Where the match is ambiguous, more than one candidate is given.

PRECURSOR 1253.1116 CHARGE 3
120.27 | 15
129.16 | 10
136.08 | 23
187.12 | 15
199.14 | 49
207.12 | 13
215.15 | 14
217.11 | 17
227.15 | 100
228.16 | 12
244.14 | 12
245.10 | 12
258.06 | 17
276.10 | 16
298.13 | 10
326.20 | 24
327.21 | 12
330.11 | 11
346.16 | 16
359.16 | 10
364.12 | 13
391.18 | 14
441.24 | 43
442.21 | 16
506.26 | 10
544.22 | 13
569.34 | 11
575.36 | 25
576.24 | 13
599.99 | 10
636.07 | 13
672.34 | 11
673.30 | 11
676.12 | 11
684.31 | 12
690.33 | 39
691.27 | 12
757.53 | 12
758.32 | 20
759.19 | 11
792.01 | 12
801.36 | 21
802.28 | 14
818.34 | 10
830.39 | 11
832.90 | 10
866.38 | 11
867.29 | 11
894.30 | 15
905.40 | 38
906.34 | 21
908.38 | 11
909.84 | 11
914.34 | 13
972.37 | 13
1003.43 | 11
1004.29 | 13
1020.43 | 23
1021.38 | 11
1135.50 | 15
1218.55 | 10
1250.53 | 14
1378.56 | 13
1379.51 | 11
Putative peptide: FSEMM(+15.99)DHM(+15.99)GGDEDVDLPEVDGADDDSQDS(+79.97)DDEK
Confidence: 60%
Runners-up: FSEM(+15.99)MDHM(+15.99)GGDEDVDLPEVDGADDDSQDS(+79.97)DDEK 30%; FSEM(+15.99)M(+15.99)DHMGGDEDVDLPEVDGADDDSQDS(+79.97)DDEK 5%
Source protein: Prostaglandin E synthase 3 (Ptges3, Q9R0Q7)
Protein's organism: Mus musculus
Observed mass: 3756.313 Da
Labelled peaks under the best match: y2 276.10, y3 391.18, y4 506.26, y5 673.30, y8 1003.43, b3 364.12, b7 894.30, y1-H2O 129.16, y5-H3PO4 575.36, y6-H3PO4 690.33, y7-H3PO4 818.34, y8-H3PO4 905.40, y9-H3PO4 1020.43, y10-H3PO4 1135.50, y11-H3PO4 1250.53, b2-H2O 217.11, b3-H2O 346.16, a2 207.12, y5-H3PO4 iso1 576.24, y6-H3PO4 iso1 691.27, y8-H3PO4 iso1 906.34, y9-H3PO4 iso1 1021.38

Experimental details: The sample originates from Mus musculus. MS used: Orbitrap Fusion Lumos. Fragment tolerance: 0.5 m/z.